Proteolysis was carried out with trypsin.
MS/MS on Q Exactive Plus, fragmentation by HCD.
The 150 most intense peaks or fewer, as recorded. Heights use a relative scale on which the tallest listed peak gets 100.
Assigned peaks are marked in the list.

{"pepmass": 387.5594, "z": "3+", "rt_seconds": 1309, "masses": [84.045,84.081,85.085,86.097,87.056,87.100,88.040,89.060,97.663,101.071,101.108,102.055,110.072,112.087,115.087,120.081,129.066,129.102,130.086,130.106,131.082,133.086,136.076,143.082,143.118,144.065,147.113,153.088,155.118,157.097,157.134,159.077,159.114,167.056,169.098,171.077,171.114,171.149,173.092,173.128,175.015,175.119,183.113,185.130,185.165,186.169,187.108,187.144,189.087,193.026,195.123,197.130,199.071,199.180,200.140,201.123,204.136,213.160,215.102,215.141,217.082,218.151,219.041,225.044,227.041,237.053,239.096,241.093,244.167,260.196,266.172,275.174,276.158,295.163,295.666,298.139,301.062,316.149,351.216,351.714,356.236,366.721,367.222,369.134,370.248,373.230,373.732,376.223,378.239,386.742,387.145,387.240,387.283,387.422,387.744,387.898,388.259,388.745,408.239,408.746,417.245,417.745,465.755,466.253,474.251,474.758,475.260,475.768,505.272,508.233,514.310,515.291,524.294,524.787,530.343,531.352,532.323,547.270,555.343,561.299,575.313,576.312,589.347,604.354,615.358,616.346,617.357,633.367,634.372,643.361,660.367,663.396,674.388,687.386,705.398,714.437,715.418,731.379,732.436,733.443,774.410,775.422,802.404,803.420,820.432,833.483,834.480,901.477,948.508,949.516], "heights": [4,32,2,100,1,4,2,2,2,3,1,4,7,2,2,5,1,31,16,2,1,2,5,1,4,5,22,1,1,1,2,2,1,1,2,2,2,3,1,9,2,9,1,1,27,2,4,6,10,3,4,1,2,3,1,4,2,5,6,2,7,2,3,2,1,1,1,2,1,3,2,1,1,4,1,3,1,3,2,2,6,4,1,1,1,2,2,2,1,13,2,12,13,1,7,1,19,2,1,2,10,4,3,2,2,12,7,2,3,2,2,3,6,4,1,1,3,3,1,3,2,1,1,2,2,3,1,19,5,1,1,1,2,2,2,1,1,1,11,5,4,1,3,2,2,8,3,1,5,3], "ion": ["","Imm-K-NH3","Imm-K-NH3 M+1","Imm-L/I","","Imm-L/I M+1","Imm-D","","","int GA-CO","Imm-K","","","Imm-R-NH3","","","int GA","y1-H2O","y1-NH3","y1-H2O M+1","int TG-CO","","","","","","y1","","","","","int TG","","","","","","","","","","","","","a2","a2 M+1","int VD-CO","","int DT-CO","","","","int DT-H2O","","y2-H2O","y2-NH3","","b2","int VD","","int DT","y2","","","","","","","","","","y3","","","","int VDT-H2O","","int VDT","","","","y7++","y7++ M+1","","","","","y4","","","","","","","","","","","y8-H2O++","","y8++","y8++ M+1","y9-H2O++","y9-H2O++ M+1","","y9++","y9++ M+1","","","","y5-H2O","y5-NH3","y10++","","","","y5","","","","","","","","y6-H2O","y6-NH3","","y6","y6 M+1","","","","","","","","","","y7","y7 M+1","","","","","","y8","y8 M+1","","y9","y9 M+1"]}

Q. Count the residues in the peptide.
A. A total of 11 residues.

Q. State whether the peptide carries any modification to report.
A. No, there is none to report.

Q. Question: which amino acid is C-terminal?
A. K = lysine.

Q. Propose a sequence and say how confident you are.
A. IVDTVTRTGAK, probability 0.99

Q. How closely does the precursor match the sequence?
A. Theoretical m/z 387.5593; mass error +0.2 ppm.

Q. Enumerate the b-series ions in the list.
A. b2.

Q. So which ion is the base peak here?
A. The peak at m/z 86.097 belongs to Imm-L/I, i.e. the immonium ion of leucine or isoleucine.